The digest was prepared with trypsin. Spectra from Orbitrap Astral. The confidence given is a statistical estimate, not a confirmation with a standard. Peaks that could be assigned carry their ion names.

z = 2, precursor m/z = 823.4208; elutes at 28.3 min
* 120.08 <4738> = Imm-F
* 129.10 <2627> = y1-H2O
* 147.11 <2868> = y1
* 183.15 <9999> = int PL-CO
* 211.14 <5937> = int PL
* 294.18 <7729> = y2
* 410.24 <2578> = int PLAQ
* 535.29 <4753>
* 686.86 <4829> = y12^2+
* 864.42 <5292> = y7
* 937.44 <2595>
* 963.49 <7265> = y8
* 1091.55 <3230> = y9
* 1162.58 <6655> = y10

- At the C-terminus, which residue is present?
  K = lysine.

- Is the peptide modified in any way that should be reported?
  No.

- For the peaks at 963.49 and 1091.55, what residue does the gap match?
  Delta = 128.06; match: glutamine (Q) (residue mass 128.06).

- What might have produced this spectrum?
  WSPLAQVNDQNVFK [0.99]

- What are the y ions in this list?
  y1, y2, y7, y8, y9, y10 and y12.

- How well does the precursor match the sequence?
  Error +0.6 ppm vs. calculated m/z 823.4203.

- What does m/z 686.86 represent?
  The ion observed at m/z 686.86 is y12^2+. It represents the last 12 residues (PLAQVNDQNVFK), charge 2+.